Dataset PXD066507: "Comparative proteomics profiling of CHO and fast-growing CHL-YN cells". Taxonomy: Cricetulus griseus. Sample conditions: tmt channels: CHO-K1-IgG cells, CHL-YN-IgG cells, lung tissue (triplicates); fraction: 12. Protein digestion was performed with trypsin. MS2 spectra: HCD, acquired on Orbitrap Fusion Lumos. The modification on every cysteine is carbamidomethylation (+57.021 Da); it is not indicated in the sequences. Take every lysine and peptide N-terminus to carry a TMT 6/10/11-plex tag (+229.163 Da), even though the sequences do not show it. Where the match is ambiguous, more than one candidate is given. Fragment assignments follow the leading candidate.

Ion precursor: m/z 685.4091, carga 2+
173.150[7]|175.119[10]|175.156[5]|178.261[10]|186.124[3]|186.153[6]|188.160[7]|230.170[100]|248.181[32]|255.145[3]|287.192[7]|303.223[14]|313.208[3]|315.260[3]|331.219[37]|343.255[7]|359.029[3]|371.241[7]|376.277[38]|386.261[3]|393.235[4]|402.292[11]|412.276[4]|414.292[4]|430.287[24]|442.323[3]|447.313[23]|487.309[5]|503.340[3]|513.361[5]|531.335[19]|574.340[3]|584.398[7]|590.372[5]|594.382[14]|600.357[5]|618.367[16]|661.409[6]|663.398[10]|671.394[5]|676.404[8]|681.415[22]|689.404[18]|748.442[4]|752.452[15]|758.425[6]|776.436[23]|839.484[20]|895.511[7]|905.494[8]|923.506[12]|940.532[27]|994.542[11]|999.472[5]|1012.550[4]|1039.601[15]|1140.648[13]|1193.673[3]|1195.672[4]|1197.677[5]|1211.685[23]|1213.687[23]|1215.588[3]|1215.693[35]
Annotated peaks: 230.170 -> whole tag; 303.223 -> a1; 331.219 -> b1; 376.277 -> y1; 402.292 -> a2; 412.276 -> b2-H2O; 430.287 -> b2; 447.313 -> y2; 503.340 -> a3; 531.335 -> b3; 590.372 -> a4; 594.382 -> y3; 600.357 -> b4-H2O; 618.367 -> b4; 661.409 -> a5; 663.398 -> y4-H2O; 671.394 -> b5-H2O; 676.404 -> parent-H2O^2+; 681.415 -> y4; 689.404 -> b5; 748.442 -> a6; 752.452 -> y5; 758.425 -> b6-H2O; 776.436 -> b6; 839.484 -> y6; 895.511 -> a7; 905.494 -> b7-H2O; 923.506 -> b7; 940.532 -> y7; 994.542 -> b8; 1039.601 -> y8
What it could be:
1) TVTSASFAK, probability 0.99
Modifications: only the fixed ones; Calculated monoisotopic mass: 1368.8019 Da; Precursor error: +1.3 ppm; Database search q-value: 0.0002; Residues the ladder does not order: none